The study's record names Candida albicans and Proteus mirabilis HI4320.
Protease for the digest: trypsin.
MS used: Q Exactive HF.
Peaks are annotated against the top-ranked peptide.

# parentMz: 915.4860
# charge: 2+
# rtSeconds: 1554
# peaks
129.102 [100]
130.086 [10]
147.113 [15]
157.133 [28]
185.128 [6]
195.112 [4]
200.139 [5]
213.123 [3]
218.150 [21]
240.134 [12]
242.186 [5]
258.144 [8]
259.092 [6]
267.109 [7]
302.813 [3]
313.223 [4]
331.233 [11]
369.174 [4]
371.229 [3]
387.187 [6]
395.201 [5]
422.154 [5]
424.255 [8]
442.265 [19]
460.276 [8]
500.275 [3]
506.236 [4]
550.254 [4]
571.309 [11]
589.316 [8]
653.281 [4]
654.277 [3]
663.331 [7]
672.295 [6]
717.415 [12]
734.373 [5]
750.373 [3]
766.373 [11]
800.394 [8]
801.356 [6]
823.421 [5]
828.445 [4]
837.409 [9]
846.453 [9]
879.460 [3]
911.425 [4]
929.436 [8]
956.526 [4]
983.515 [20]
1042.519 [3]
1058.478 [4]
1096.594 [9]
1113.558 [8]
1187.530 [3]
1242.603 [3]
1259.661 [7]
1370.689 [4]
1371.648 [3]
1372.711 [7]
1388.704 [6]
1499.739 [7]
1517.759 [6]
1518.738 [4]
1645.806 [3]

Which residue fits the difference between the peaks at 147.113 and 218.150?
The difference is 71.037, which corresponds to alanine (A), residue mass 71.037.

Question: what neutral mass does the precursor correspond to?
Take the m/z, subtract 1.00728, multiply what remains by 2, and you get 1828.957 Da.

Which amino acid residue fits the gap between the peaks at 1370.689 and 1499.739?
Peak-to-peak difference 129.050; matches glutamate (E), residue mass 129.043.

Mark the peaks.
[(147.11, "y1 +K"), (218.15, "y2 +A"), (331.23, "y3 +L"), (460.28, "y4 +E"), (589.32, "y5 +E"), (717.42, "y6 +K"), (846.45, "y7 +E"), (983.52, "y8 +H"), (1096.59, "y9 +L"), (1259.66, "y10 +Y"), (1388.70, "y11 +E"), (1517.76, "y12 +E"), (823.42, "y13++ +K"), (185.13, "b2 +AI"), (313.22, "b3 +K"), (442.27, "b4 +E"), (571.31, "b5 +E"), (734.37, "b6 +Y"), (1113.56, "b9 +LHE"), (1370.69, "b11 +KE"), (1499.74, "b12 +E"), (750.37, "b12++"), (129.10, "y1-H2O"), (130.09, "y1-NH3"), (200.14, "y2-H2O"), (828.45, "y7-H2O"), (424.26, "b4-H2O"), (157.13, "a2"), (240.13, "internal KE-H2O"), (242.19, "internal IK"), (258.14, "internal KE"), (259.09, "internal EE"), (267.11, "internal HE"), (369.17, "internal KEE-H2O"), (371.23, "internal IKE"), (387.19, "internal KEE"), (395.20, "internal HEK"), (422.15, "internal EEY"), (500.28, "internal IKEE"), (550.25, "internal KEEY")]

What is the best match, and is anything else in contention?
AIKEEYLHEKEELAK (prob. 99%)

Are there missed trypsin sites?
The number of missed sites is 2: after K3 and K10.